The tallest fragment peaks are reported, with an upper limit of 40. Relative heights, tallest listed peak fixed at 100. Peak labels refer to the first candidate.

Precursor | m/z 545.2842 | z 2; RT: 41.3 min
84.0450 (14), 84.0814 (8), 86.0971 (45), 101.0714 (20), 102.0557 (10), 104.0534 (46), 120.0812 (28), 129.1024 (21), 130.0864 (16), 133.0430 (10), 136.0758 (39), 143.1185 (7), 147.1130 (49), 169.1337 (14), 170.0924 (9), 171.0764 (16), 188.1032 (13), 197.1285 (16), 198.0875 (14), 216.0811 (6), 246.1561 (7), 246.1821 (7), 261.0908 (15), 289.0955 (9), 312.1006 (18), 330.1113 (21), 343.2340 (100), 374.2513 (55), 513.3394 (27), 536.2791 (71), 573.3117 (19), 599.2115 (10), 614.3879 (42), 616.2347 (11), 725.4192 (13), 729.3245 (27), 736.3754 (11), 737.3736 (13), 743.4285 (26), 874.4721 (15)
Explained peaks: {"147.1130": "y1", "246.1821": "y2", "343.2340": "y3", "513.3394": "y5", "614.3879": "y6", "743.4285": "y7", "874.4721": "y8", "129.1024": "y1-H2O", "130.0864": "y1-NH3", "725.4192": "y7-H2O", "198.0875": "b2-H2O", "330.1113": "b3-NH3", "616.2347": "b6-H2O", "729.3245": "b7-H2O", "101.0714": "a1", "188.1032": "a2", "536.2791": "prec-H2O^2", "169.1337": "internal PV-CO", "197.1285": "internal PV", "261.0908": "internal ME", "84.0450": "immonium E-H2O", "84.0814": "immonium K-NH3", "86.0971": "immonium L/I", "102.0557": "immonium E", "104.0534": "immonium M"}
Ranking: {"QSMETGLPVK": 0.99}
PTMs: none
Molecular formula: C46H80N12O16S
Calculated mass: 1088.5536 Da
Precursor error: +0.2 ppm
Bond coverage: 7 of 9
Source protein: Inositol 2-dehydrogenase (Esi_0022_0162, D8LIK6)
Position in protein: 323-332
Organism: Ectocarpus siliculosus
Measured neutral mass: 1088.554 Da

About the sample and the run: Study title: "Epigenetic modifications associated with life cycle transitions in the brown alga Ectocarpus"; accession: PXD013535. Source organism: Ectocarpus siliculosus. Recorded for this sample: strain: Ec32; material: histones from isolated nuclei; extract: acid-extracted histones, SDS-PAGE gel band, protease digest. Protease: trypsin. MS2 spectra: HCD, acquired on Q Exactive HF-X.